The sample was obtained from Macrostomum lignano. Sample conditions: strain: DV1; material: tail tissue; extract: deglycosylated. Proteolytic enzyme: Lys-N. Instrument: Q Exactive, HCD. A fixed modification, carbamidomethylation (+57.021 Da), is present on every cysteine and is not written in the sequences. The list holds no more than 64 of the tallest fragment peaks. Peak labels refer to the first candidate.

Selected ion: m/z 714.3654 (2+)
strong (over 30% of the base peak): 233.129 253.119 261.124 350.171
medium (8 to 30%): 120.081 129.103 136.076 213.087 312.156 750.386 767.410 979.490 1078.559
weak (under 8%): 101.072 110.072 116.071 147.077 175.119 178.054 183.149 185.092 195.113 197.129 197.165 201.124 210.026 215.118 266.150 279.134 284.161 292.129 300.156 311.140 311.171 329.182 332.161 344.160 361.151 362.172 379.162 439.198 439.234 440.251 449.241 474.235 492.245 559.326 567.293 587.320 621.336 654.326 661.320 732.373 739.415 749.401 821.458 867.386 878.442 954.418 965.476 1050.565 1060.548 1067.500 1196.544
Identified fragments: {"Q immonium": 101.072, "F immonium": 120.081, "Y immonium": 136.076, "int(PD-CO)": 185.092, "int(VP)": 197.129, "int(SL)": 201.124, "int(PD)": 213.087, "int(PY-CO)": 233.129, "y2": 253.119, "int(PY)": 261.124, "int(YQ)": 292.129, "int(FY)": 311.140, "int(QSL-H2O)": 311.171, "int(PDV)": 312.156, "int(QSL)": 329.182, "y3-H2O": 332.161, "y3": 350.171, "int(YQS-H2O)": 361.151, "int(YQS)": 379.162, "int(FYQ)": 439.198, "b3": 439.234, "y4": 449.241, "int(YQSL)": 492.245, "b4": 567.293, "b5": 654.326, "y6": 661.320, "a6": 739.415, "b6-H2O": 749.401, "b6-NH3": 750.386, "b6": 767.410, "b8": 979.490, "a9": 1050.565, "b9-H2O": 1060.548, "b9": 1078.559}
Interpretation: KFYQSLPDVPYA
Confidence: 99%
Elemental formula: C69H98N14O19
Monoisotopic mass: 1426.7133 Da
Cleavages seen: 7 of 11
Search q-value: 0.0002
Precursor neutral mass: 1426.716 Da